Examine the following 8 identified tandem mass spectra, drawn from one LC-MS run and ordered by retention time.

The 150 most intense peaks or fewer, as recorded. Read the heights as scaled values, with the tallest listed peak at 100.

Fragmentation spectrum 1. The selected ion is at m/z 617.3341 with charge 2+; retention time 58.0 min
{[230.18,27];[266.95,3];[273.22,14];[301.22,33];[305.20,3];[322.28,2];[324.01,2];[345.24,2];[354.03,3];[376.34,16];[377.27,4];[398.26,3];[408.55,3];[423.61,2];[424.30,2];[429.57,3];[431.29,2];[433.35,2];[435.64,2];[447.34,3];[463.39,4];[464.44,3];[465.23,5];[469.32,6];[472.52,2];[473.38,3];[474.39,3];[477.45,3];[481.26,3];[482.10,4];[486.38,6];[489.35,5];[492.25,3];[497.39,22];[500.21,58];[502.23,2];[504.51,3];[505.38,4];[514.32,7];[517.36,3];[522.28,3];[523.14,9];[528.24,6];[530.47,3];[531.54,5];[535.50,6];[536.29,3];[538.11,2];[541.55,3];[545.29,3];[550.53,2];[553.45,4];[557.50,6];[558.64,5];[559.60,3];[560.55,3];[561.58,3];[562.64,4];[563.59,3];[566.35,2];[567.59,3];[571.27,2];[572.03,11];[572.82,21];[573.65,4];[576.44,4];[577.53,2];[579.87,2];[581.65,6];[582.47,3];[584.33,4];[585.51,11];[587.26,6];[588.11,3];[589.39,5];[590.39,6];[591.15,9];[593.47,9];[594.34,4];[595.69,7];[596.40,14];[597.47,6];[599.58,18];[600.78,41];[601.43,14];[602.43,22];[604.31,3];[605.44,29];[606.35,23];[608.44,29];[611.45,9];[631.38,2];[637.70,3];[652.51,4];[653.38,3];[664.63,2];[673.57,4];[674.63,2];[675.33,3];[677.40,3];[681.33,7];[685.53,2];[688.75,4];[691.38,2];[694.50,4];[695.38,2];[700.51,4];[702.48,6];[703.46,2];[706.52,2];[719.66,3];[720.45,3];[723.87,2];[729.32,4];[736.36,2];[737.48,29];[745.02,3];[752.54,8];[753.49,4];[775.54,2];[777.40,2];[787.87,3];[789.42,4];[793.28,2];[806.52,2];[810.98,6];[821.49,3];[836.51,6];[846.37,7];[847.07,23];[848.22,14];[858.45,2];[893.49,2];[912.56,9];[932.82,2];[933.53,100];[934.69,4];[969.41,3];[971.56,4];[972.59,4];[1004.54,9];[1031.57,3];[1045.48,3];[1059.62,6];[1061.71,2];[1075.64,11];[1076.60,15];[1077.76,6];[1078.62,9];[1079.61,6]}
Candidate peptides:
1) (tmt)-APVPSAC(cam)FR - 99%
PTMs: a TMT 6/10/11-plex tag on the N-terminus and carbamidomethylation on C7
Precursor mass error: -0.2 ppm
Cleavages seen: 6 of 8
From protein: Vacuolar protein sorting-associated protein 54 (VPS54, Q9P1Q0)
What each peak is: a1 at 273.22 | b1 at 301.22 | y2 at 322.28 | b2 at 398.26 | b3 at 497.39 | b4-H2O at 576.44 | b4-H2O 13C at 577.53 | precursor-H2O^2 at 608.44 | y6 at 737.48 | b6 at 752.54 | b6 13C at 753.49 | y7 at 836.51 | b7 at 912.56 | y8 at 933.53 | y8 13C at 934.69 | b8 at 1059.62

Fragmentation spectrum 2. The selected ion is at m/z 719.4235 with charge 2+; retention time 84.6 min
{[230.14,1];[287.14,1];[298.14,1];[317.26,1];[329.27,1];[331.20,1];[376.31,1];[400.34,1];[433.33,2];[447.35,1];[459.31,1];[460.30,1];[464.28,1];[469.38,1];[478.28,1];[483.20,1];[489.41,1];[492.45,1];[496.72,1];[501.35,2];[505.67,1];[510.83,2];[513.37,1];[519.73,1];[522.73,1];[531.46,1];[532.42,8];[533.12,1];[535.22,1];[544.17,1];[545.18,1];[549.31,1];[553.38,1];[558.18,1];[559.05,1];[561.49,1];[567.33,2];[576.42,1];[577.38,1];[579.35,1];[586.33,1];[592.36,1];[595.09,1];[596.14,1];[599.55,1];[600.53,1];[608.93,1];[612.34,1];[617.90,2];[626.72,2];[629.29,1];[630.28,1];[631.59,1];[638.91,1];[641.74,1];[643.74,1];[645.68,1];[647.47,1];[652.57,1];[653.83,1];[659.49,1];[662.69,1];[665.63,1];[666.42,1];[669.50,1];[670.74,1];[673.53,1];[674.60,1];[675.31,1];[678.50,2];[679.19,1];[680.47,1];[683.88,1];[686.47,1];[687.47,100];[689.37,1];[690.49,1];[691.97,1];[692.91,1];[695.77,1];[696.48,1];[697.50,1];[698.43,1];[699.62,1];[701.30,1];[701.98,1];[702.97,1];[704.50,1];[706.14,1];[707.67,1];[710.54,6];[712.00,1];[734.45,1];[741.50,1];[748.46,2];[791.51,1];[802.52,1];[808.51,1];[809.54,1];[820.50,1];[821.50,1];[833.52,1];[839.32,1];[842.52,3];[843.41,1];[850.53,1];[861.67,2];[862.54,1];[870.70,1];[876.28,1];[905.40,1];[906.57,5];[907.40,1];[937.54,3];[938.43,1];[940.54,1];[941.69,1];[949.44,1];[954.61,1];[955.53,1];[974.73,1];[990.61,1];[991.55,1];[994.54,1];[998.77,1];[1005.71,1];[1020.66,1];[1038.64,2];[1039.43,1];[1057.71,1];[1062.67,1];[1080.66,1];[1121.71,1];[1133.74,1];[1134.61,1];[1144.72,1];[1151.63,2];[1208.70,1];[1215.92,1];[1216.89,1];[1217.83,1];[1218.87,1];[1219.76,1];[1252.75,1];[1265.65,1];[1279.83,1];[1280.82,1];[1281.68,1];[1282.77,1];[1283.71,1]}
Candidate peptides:
1) (tmt)-SM(ox)ILTDVGK(tmt) - 90%
PTMs: a TMT 6/10/11-plex tag on the N-terminus, oxidation on M2 and a TMT 6/10/11-plex tag on K9
Precursor mass error: +0.7 ppm
Cleavages seen: 1 of 8
From protein: Rho GTPase-activating protein 15 (ARHGAP15, Q53QZ3)
What each peak is: y3 at 532.42 | precursor-H2O^2 at 710.54 | b6 at 906.57 | b6 13C at 907.40

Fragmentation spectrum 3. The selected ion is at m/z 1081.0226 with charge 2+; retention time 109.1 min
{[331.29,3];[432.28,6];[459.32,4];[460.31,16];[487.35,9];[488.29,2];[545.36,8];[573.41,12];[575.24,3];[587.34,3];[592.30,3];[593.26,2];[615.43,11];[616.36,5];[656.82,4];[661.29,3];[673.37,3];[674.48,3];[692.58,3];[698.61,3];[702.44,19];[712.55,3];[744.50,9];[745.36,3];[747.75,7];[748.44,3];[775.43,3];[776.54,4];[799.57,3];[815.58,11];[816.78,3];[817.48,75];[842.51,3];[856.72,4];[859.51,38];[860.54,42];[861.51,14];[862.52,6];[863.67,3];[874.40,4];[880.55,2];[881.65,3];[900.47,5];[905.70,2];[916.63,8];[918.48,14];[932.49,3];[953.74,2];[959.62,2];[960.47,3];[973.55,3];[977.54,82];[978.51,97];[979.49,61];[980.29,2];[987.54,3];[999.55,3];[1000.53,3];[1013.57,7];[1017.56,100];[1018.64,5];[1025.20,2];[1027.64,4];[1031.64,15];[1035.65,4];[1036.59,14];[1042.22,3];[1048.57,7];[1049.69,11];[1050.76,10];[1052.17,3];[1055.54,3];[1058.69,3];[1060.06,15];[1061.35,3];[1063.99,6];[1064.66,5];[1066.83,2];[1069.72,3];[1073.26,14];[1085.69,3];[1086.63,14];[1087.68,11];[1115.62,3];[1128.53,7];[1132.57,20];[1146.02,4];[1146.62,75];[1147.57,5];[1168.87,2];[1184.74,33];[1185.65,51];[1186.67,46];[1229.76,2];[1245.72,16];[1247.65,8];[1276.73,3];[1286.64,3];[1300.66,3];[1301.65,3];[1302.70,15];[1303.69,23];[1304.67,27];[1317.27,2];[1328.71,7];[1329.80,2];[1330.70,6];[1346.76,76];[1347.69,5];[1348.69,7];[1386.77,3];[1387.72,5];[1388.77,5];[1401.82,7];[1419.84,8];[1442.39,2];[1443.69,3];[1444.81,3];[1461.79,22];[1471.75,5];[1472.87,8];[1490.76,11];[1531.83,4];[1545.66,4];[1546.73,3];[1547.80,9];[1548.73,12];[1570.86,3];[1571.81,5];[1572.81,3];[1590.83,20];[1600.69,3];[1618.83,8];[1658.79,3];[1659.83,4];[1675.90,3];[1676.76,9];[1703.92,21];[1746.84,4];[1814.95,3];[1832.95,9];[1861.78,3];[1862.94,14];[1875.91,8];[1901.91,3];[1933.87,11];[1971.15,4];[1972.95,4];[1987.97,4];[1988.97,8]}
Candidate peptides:
1) (tmt)-AWQC(cam)SDVPEPAVC(cam)GISR - 90%
PTMs: a TMT 6/10/11-plex tag on the N-terminus, carbamidomethylation on C4 and carbamidomethylation on C13
Precursor mass error: +0.5 ppm
Cleavages seen: 8 of 16
From protein: N-acetyltransferase ESCO2 (ESCO2, Q56NI9)
What each peak is: y4 at 432.28 | a2 at 459.32 | b2 at 487.35 | b2 13C at 488.29 | a3 at 587.34 | y5 at 592.30 | b3 at 615.43 | b3 13C at 616.36 | y6-NH3 at 674.48 | y7-H2O at 744.50 | b4 at 775.43 | y8-NH3 at 842.51 | y8 at 859.51 | b6-H2O at 959.62 | b6-NH3 at 960.47 | b6 at 977.54 | a7 at 1048.57 | b7-H2O at 1058.69 | y10 at 1085.69 | y11 at 1184.74 | b9 at 1302.70 | y13 at 1386.77

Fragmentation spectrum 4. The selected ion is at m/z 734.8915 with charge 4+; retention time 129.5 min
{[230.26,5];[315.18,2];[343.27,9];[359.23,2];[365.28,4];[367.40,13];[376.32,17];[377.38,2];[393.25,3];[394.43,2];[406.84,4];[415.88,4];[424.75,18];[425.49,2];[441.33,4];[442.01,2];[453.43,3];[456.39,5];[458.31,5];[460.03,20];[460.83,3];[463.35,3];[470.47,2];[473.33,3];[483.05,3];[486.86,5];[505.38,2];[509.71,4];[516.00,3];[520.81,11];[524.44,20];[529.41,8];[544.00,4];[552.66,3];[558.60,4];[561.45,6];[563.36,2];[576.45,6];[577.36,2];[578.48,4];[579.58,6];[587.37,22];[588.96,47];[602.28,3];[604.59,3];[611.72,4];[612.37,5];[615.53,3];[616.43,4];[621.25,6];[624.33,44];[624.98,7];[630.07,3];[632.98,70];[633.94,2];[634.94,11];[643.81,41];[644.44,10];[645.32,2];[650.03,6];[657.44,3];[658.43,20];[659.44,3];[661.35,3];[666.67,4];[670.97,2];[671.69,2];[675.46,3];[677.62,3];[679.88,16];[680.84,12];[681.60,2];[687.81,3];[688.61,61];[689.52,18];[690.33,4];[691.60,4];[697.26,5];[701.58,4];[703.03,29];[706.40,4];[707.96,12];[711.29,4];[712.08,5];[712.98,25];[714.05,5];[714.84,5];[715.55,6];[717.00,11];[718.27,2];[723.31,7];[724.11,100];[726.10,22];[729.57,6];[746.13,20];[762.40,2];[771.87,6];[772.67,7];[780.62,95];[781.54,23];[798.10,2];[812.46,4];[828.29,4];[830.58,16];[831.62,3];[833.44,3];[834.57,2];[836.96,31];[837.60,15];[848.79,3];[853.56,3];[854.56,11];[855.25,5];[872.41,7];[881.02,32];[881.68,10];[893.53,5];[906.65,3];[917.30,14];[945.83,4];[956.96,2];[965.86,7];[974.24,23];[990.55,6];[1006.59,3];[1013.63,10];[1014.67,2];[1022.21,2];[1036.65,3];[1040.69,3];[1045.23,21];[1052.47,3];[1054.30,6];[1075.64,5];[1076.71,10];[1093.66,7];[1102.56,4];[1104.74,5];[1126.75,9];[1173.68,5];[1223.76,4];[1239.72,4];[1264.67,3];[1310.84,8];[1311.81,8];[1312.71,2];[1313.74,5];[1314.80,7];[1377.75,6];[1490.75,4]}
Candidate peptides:
1) (tmt)-EVAEATC(cam)NC(cam)LLAQAEQADK(tmt)K(tmt) - 99%
PTMs: a TMT 6/10/11-plex tag on the N-terminus, carbamidomethylation on C7, carbamidomethylation on C9, a TMT 6/10/11-plex tag on K19 and a TMT 6/10/11-plex tag on K20
Precursor mass error: +0.6 ppm
Cleavages seen: 16 of 19
From protein: Protein lin-54 homolog (LIN54, Q6MZP7)
What each peak is: y2^2 at 367.40 | y1 at 376.32 | y1 13C at 377.38 | y3^2 at 424.75 | b2 at 458.31 | y10^3 at 520.81 | y5^2 at 524.44 | b3 at 529.41 | y6^2 at 588.96 | y7^2 at 624.33 | b9^2 at 632.98 | b4 at 658.43 | b4 13C at 659.44 | y8^2 at 688.61 | y9^2 at 724.11 | b5 at 729.57 | b11^2 at 746.13 | y10^2 at 780.62 | b6 or y3-H2O at 830.58 | y11^2 at 836.96 | b14^2 at 881.02 | y12^2 at 917.30 | y13^2 at 974.24 | b7 at 990.55 | b17^2 or y14-H2O^2 at 1045.23 | b9 at 1264.67 | b10 at 1377.75 | b11 at 1490.75

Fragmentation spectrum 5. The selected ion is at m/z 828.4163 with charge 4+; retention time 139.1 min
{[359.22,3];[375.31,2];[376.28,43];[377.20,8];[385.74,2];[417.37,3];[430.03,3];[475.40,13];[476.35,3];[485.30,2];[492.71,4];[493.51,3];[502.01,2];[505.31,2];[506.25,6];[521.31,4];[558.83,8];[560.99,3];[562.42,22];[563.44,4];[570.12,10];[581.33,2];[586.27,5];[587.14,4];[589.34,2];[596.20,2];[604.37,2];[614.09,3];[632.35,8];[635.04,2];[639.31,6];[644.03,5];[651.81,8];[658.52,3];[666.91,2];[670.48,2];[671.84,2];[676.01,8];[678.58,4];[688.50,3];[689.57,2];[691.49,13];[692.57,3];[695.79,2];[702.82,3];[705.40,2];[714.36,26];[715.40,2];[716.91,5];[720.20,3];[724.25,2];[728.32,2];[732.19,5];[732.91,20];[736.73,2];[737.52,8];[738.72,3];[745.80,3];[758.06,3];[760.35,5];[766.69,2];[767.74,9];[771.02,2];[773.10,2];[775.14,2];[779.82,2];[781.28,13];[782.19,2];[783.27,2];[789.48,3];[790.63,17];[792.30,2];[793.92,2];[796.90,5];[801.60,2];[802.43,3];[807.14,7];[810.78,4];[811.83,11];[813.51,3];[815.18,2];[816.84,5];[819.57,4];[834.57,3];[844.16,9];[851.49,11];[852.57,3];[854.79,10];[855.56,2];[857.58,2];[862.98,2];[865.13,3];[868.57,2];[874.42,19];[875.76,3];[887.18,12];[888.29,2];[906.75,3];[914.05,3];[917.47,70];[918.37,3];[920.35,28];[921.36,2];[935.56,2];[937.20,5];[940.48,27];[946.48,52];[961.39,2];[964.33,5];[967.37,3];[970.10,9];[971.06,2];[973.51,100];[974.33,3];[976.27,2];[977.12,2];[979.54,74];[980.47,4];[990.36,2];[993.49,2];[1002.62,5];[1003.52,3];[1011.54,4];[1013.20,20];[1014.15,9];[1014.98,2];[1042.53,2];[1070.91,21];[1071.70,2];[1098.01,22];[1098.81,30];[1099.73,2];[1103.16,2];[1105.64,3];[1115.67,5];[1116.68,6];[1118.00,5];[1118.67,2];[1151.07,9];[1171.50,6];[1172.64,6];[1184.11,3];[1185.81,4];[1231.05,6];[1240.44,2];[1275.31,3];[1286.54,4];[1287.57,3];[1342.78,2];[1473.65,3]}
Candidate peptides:
1) (tmt)-LK(tmt)PHQVDGVQFMWDC(cam)C(cam)C(cam)ESVK(tmt) - 99%
PTMs: a TMT 6/10/11-plex tag on the N-terminus, a TMT 6/10/11-plex tag on K2, carbamidomethylation on C15, carbamidomethylation on C16, carbamidomethylation on C17 and a TMT 6/10/11-plex tag on K21
Precursor mass error: -0.4 ppm
Cleavages seen: 11 of 20
From protein: Transcriptional regulator ATRX (ATRX, P46100)
What each peak is: y1 at 376.28 | y1 13C at 377.20 | y2 at 475.40 | y2 13C at 476.35 | y3 at 562.42 | y3 13C at 563.44 | b11^3 at 570.12 | y4 at 691.49 | y4 13C at 692.57 | b14^3 at 714.36 | b15^3 at 767.74 | b10^2 at 781.28 | y5 at 851.49 | y5 13C at 852.57 | b11^2 at 854.79 | b17^3 at 874.42 | b18^3 at 917.47 | b12^2 at 920.35 | b19^3 at 946.48 | b20-H2O^3 or b20-NH3^3 at 973.51 | b20^3 at 979.54 | y6 at 1011.54 | b13^2 at 1013.20 | b14^2 at 1070.91 | b15^2 at 1151.07 | y7 at 1171.50 | y8 at 1286.54 | y8 13C at 1287.57

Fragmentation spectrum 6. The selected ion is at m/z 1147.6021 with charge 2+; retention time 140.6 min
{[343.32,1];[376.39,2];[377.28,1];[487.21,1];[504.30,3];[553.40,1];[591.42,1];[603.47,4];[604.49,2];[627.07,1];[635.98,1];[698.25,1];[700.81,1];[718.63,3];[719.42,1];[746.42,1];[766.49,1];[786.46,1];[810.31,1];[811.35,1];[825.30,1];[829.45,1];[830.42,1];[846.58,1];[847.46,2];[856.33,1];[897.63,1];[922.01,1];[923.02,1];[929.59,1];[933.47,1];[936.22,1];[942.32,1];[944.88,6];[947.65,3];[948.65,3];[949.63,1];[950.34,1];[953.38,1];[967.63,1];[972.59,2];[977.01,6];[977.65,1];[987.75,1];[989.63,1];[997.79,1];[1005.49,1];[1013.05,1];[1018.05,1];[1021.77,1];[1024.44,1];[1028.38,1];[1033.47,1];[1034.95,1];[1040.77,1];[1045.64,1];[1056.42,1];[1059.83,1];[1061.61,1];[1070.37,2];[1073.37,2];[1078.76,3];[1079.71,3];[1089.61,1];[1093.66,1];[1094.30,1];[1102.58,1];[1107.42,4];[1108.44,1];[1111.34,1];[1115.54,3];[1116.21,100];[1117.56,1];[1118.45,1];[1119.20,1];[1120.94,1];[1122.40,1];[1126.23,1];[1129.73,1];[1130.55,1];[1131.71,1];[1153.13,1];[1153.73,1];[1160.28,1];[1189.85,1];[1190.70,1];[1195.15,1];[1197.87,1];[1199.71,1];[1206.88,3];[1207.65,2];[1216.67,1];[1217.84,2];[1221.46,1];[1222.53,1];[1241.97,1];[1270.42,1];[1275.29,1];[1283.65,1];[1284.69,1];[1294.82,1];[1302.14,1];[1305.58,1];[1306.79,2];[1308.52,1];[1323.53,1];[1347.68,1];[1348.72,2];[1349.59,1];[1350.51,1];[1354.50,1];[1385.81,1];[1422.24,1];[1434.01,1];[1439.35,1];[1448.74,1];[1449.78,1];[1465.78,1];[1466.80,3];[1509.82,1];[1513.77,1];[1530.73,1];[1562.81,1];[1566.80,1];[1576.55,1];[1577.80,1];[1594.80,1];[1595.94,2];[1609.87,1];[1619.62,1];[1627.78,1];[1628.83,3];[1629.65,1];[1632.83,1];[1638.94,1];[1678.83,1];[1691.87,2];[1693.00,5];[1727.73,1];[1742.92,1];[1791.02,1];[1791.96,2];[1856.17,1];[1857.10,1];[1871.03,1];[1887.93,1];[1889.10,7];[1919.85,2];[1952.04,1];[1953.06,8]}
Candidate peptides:
1) (tmt)-LPLM(ox)EC(cam)VQMTQDVQK(tmt) - 90%
PTMs: a TMT 6/10/11-plex tag on the N-terminus, oxidation on M4, carbamidomethylation on C6 and a TMT 6/10/11-plex tag on K15
Precursor mass error: +0.5 ppm
Cleavages seen: 6 of 14
From protein: ATP-dependent 6-phosphofructokinase, platelet type (PFKP, Q01813)
What each peak is: y2 at 504.30 | y3 at 603.47 | y4 at 718.63 | y6 at 947.65 | y7 at 1078.76 | y7 13C at 1079.71 | y8 at 1206.88

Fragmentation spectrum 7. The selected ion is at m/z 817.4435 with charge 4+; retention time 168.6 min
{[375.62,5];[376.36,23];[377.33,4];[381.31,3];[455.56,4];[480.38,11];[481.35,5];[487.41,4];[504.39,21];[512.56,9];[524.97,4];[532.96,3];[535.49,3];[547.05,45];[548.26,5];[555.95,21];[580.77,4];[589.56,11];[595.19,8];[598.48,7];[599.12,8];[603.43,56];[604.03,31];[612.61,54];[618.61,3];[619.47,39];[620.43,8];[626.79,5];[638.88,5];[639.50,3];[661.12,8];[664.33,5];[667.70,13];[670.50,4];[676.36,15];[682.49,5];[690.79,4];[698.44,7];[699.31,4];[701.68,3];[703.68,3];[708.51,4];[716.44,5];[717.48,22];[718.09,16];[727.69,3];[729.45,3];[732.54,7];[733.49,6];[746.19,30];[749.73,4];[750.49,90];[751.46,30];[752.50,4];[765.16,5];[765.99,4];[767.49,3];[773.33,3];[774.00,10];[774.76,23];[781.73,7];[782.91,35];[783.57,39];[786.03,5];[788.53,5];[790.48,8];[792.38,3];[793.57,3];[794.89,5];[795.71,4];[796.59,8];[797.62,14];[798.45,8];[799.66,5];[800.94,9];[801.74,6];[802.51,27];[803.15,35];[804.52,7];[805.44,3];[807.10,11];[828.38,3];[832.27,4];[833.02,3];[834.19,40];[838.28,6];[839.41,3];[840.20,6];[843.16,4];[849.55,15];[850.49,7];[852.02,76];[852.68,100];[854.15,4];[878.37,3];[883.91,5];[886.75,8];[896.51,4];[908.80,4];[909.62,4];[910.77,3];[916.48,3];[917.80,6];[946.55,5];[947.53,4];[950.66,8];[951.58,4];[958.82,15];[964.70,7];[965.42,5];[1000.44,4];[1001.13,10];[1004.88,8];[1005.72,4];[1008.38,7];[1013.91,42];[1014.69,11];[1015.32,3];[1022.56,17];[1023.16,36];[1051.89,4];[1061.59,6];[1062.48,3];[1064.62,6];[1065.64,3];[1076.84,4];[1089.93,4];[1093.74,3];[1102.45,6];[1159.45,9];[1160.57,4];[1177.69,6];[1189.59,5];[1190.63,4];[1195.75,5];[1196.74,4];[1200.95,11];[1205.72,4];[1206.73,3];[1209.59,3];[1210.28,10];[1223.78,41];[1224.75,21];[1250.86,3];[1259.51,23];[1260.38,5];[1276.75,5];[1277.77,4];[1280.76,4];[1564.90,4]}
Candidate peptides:
1) (tmt)-IHDSLNNSLPIGLVPTNSTNTVMDQK(tmt) - 99%
PTMs: a TMT 6/10/11-plex tag on the N-terminus and a TMT 6/10/11-plex tag on K26
Precursor mass error: +2.0 ppm
Cleavages seen: 16 of 25
From protein: Protein phosphatase 1D (PPM1D, O15297)
What each peak is: y1 at 376.36 | y1 13C at 377.33 | b2 at 480.38 | y2 at 504.39 | b7^2 at 512.56 | b8^2 at 555.95 | b9^2 at 612.61 | y3 at 619.47 | y3 13C at 620.43 | b4 at 682.49 | b11^2 at 717.48 | b12^2 at 746.19 | y4 at 750.49 | y4 13C at 751.46 | y12^2 at 782.91 | b13^2 at 802.51 | y5 at 849.55 | y5 13C at 850.49 | b14^2 at 852.02 | y6 at 950.66 | y6 13C at 951.58 | y17^2 at 1022.56 | y7 at 1064.62 | y7 13C at 1065.64 | b20^2 at 1159.45 | b21-H2O^2 at 1200.95 | b9-H2O at 1205.72 | b9 at 1223.78 | b9 13C at 1224.75 | b22^2 at 1259.51 | y12 at 1564.90

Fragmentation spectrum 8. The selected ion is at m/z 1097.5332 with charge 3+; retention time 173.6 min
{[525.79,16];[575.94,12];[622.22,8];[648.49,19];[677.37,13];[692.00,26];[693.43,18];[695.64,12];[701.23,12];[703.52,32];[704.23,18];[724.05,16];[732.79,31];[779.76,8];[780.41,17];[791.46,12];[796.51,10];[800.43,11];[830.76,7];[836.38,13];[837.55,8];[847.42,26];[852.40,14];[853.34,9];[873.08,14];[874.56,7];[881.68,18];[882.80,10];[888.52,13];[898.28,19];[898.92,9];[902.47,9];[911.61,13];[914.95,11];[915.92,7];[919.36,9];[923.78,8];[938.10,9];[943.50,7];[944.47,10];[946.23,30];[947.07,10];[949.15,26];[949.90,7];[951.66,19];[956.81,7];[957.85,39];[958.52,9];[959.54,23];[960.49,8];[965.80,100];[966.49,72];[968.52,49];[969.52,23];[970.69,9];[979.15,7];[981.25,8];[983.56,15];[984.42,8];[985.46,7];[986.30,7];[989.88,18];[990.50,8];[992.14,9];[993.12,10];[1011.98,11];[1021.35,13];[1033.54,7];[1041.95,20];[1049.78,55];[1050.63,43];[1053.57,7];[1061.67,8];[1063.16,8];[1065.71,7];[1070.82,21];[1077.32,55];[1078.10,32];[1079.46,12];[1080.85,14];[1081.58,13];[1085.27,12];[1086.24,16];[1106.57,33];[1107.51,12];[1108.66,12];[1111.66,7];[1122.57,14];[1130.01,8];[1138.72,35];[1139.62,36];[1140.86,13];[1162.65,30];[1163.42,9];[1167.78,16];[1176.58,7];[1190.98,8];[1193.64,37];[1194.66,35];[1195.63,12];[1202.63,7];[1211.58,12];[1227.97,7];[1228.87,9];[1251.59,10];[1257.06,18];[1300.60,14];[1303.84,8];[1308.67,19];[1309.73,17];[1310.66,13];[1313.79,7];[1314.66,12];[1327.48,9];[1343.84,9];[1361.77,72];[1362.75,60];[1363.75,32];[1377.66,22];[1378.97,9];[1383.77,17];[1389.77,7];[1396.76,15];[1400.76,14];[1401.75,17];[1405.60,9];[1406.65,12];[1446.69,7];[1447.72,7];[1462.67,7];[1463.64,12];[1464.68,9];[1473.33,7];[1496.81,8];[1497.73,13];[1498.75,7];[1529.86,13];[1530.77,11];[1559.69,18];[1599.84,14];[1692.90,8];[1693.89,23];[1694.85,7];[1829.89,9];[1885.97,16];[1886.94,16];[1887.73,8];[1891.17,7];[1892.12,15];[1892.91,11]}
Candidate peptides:
1) (tmt)-M(ox)HYPGAFTYSPTPVTSGIGIGMSAMGSATR - 98%
PTMs: a TMT 6/10/11-plex tag on the N-terminus and oxidation on M1
Precursor mass error: +0.1 ppm
Cleavages seen: 17 of 29
From protein: Runt-related transcription factor 1 (RUNX1, Q01196)
What each peak is: b8^2 at 575.94 | b3 at 677.37 | y7 at 693.43 | b10^2 at 701.23 | y8 at 780.41 | a6 at 874.56 | b6 at 902.47 | y9 at 911.61 | y20^2 at 946.23 | y10 at 968.52 | y10 13C at 969.52 | y21^2 at 989.88 | b16^2 at 992.14 | b7 at 1049.78 | b7 13C at 1050.63 | b18^2 at 1077.32 | y11 at 1081.58 | y12 at 1138.72 | b21^2 at 1190.98 | y13 at 1251.59 | y14 at 1308.67 | y14 13C at 1309.73 | b9 at 1313.79 | b10 or b25^2 at 1400.76 | y16 at 1496.81 | b11 at 1497.73 | b11 13C at 1498.75 | y18 at 1692.90 | y20 at 1891.17

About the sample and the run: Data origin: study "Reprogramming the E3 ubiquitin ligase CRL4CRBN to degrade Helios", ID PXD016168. The analysed material came from Homo sapiens. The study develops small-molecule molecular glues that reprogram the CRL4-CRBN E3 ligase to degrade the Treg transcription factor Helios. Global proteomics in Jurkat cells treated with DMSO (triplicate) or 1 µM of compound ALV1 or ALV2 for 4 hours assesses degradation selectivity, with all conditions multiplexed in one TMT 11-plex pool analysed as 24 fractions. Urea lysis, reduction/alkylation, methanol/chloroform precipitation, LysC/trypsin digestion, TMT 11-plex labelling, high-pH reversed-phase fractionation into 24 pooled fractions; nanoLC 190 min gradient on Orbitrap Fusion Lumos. The enzyme used for digestion was trypsin. Data were collected with CID fragmentation on Orbitrap Fusion Lumos. Low-resolution MS/MS; allow 0.5 m/z on fragment masses.